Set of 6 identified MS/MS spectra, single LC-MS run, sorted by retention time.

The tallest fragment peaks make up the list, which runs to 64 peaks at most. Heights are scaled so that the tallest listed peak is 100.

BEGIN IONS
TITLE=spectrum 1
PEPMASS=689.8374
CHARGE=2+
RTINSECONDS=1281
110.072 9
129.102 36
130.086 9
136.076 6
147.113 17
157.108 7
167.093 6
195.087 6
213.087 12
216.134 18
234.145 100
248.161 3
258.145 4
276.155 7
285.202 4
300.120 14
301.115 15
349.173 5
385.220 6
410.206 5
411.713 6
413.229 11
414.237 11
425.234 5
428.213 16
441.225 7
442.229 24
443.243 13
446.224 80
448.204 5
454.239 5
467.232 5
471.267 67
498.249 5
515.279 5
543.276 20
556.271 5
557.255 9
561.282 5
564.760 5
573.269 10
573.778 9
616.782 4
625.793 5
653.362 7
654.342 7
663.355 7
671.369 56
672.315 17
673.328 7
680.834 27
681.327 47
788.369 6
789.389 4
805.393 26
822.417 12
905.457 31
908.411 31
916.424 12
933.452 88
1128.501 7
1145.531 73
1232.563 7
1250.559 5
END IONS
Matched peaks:
* 147.11 = y(1)
* 234.15 = y(2)
* 349.17 = y(3)
* 446.22 = y(4)
* 908.41 = y(8)
* 285.20 = b(2)
* 471.27 = b(4)
* 805.39 = b(7)
* 933.45 = b(8)
* 467.23 = b(8)(2+)
* 1145.53 = b(10)
* 573.27 = b(10)(2+)
* 1232.56 = b(11)
* 616.78 = b(11)(2+)
* 129.10 = y(1)-H2O
* 130.09 = y(1)-NH3
* 216.13 = y(2)-H2O
* 428.21 = y(4)-H2O
* 556.27 = y(5)-H2O
* 557.26 = y(5)-NH3
* 454.24 = b(4)-NH3
* 788.37 = b(7)-NH3
* 916.42 = b(8)-NH3
* 1128.50 = b(10)-NH3
* 564.76 = b(10)-NH3(2+)
* 905.46 = a(8)
* 680.83 = prec-H2O(2+)
* 681.33 = prec-NH3(2+)
* 213.09 = internal PD
* 300.12 = internal PDS
* 136.08 = imm Y
Proposed peptide: RKADGYNQPDSK
Match confidence: 99%
Other possibilities: none
Explained intensity: 71%

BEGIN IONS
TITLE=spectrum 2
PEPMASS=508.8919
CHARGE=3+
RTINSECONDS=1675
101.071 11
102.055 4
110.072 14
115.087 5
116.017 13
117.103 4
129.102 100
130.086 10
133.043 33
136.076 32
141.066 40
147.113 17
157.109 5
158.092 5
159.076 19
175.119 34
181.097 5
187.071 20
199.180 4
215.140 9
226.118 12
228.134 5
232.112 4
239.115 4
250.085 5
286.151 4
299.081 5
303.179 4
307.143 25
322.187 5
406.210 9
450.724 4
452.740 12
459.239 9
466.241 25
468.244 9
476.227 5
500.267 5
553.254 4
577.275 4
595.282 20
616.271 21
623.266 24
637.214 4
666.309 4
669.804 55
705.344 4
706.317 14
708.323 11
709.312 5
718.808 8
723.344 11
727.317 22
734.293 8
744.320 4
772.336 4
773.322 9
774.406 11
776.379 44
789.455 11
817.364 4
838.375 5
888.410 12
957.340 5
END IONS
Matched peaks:
* 175.12 = y(1)
* 303.18 = y(2)
* 466.24 = y(3)
* 595.28 = y(4)
* 723.34 = y(5)
* 838.38 = y(6)
* 669.80 = y(10)(2+)
* 727.32 = y(11)(2+)
* 187.07 = b(2)
* 157.11 = y(1)-H2O
* 158.09 = y(1)-NH3
* 286.15 = y(2)-NH3
* 577.28 = y(4)-H2O
* 705.34 = y(5)-H2O
* 706.32 = y(5)-NH3
* 553.25 = y(8)-NH3(2+)
* 718.81 = y(11)-NH3(2+)
* 159.08 = a(2)
* 101.07 = imm Q
* 102.06 = imm E
* 136.08 = imm Y
Proposed peptide: ADSERQN(deam)QEYQR
Match confidence: 85%
Other possibilities: ADSERQ(deam)NQEYQR 15%
Explained intensity: 36%

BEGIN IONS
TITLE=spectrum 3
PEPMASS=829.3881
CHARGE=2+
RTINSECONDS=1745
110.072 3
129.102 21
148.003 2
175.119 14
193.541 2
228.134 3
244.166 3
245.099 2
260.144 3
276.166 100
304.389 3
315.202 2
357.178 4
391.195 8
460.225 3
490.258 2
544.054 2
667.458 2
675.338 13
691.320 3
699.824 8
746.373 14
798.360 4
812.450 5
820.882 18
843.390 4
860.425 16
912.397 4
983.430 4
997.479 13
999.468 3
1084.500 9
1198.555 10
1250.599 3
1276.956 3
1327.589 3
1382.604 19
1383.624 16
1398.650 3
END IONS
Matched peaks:
* 175.12 = y(1)
* 276.17 = y(2)
* 391.20 = y(3)
* 490.26 = y(4)
* 675.34 = y(6)
* 746.37 = y(7)
* 860.43 = y(8)
* 997.48 = y(9)
* 1084.50 = y(10)
* 1198.56 = y(11)
* 1327.59 = y(12)
* 1398.65 = y(13)
* 699.82 = y(13)(2+)
* 260.14 = b(2)
* 460.23 = b(4)
* 798.36 = b(7)
* 912.40 = b(8)
* 983.43 = b(9)
* 1382.60 = b(13)
* 843.39 = y(8)-NH3
* 691.32 = y(13)-NH3(2+)
* 820.88 = prec-NH3(2+)
* 228.13 = internal QV
* 110.07 = imm H
Proposed peptide: MKAENSHNAGQVDTR
Match confidence: 99%
Other possibilities: none
Explained intensity: 79%

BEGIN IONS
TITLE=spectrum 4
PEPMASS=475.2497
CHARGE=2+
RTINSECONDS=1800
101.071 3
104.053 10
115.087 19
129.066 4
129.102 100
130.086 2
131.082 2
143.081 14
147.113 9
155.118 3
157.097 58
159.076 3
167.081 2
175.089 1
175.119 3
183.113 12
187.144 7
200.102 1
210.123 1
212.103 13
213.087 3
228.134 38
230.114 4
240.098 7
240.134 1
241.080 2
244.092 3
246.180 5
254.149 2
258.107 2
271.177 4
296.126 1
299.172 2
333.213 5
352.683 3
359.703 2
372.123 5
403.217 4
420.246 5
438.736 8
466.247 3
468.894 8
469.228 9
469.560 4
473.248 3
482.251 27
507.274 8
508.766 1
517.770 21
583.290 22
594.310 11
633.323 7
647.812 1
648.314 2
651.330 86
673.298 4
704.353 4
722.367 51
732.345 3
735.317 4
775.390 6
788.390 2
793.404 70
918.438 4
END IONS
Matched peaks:
* 147.11 = y(1)
* 246.18 = y(2)
* 333.21 = y(3)
* 420.25 = y(4)
* 507.27 = y(5)
* 594.31 = y(6)
* 651.33 = y(7)
* 722.37 = y(8)
* 793.40 = y(9)
* 157.10 = b(2)
* 228.13 = b(3)
* 299.17 = b(4)
* 130.09 = y(1)-NH3
* 403.22 = y(4)-NH3
* 633.32 = y(7)-H2O
* 704.35 = y(8)-H2O
* 352.68 = y(8)-H2O(2+)
* 775.39 = y(9)-H2O
* 210.12 = b(3)-H2O
* 129.10 = a(2)
* 271.18 = a(4)
* 466.25 = prec-H2O(2+)
* 101.07 = internal AG-CO
* 115.09 = internal AA-CO
* 129.07 = internal AG
* 143.08 = internal AA
* 200.10 = internal AAG
Proposed peptide: GVAAGSSSSVK
Match confidence: 99%
Other possibilities: none
Explained intensity: 71%

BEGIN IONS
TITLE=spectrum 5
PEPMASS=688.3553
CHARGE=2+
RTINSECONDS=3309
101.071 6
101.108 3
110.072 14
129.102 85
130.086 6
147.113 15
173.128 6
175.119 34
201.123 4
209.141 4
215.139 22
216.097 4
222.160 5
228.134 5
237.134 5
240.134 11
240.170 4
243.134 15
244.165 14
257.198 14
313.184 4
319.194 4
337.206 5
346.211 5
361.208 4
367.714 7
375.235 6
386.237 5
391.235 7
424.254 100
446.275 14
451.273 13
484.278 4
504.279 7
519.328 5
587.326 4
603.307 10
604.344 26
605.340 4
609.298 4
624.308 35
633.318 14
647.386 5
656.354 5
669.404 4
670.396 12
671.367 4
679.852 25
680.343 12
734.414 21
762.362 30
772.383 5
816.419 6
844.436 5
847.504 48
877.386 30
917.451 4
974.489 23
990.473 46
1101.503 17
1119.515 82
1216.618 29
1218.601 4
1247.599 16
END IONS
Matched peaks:
* 175.12 = y(1)
* 375.24 = y(3)
* 504.28 = y(4)
* 633.32 = y(5)
* 762.36 = y(6)
* 877.39 = y(7)
* 990.47 = y(8)
* 1119.52 = y(9)
* 1247.60 = y(10)
* 624.31 = y(10)(2+)
* 257.20 = b(2)
* 386.24 = b(3)
* 1101.50 = y(9)-H2O
* 240.17 = b(2)-NH3
* 101.11 = a(1)
* 679.85 = prec-NH3(2+)
Proposed peptide: KKELDEEESIR
Match confidence: 99%
Other possibilities: none
Explained intensity: 37%

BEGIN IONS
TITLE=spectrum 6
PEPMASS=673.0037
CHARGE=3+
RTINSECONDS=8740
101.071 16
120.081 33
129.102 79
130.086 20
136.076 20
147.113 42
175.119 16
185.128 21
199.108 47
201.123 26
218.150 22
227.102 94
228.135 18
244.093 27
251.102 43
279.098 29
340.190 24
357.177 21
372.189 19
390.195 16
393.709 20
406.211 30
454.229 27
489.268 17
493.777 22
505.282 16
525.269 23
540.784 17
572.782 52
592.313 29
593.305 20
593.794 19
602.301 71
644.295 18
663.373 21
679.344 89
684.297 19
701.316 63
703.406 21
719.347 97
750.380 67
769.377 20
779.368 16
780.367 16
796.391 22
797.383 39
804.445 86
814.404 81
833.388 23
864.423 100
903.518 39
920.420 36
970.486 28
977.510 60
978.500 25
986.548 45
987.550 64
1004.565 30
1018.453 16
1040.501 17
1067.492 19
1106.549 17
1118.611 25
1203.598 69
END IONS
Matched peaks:
* 147.11 = y(1)
* 218.15 = y(2)
* 406.21 = y(4)
* 505.28 = y(5)
* 592.31 = y(6)
* 679.34 = y(7)
* 750.38 = y(8)
* 864.42 = y(9)
* 977.51 = y(10)
* 1106.55 = y(11)
* 1203.60 = y(12)
* 602.30 = y(12)(2+)
* 644.30 = b(6)
* 701.32 = b(7)
* 814.40 = b(8)
* 1040.50 = b(10)
* 129.10 = y(1)-H2O
* 130.09 = y(1)-NH3
* 201.12 = y(2)-NH3
* 593.31 = y(12)-H2O(2+)
* 593.79 = y(12)-NH3(2+)
* 684.30 = b(7)-NH3
* 796.39 = b(8)-H2O
* 797.38 = b(8)-NH3
* 199.11 = internal PE-CO
* 227.10 = internal PE
* 228.14 = internal LN
* 357.18 = internal ELN
* 454.23 = internal PELN
* 525.27 = internal PELNA
* 101.07 = imm Q
Proposed peptide: GDKTNQGIPELNASSVGMAK
Match confidence: 99%
Other possibilities: none
Explained intensity: 56%

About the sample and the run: The sample was obtained from Homo sapiens. Proteins were subjected to digestion with trypsin. Fragmented using HCD.